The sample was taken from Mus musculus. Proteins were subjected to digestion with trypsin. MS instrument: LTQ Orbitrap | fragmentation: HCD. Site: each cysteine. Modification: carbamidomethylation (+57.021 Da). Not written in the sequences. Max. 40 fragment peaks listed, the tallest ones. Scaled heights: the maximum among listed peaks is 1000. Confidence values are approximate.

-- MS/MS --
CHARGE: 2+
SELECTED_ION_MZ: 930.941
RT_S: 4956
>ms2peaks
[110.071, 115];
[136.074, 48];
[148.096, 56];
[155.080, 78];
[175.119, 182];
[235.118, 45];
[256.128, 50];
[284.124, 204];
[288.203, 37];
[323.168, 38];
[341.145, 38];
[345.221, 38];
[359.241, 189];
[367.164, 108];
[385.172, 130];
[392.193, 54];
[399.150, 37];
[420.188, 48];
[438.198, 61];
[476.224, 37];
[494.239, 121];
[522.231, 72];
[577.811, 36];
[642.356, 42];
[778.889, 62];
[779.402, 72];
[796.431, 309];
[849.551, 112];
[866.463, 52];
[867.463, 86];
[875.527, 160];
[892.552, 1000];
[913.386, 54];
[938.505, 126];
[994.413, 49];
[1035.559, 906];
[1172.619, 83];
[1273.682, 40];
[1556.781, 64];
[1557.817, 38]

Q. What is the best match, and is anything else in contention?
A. {"(+42.01)-MMPGETHPAAPGPADLAR": 0.99}

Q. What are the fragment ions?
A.
y1 175.119
y3 359.241
y6 642.356
y8 796.431
y9 867.463
y10 938.505
y11 1035.559
y12 1172.619
y16 1556.781
y16^2 778.889
b9 994.413
y8-17 779.402
y12-18^2 577.811
PG internal 155.080
HP internal 235.118
PGE internal 284.124
GPAD internal 341.145
PGET internal 385.172
PGPAD internal 438.198
PGETH internal 522.231
H immonium 110.071

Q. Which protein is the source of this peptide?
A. Little elongation complex subunit 1 (Ice1, E9Q286), residues 1 to 18.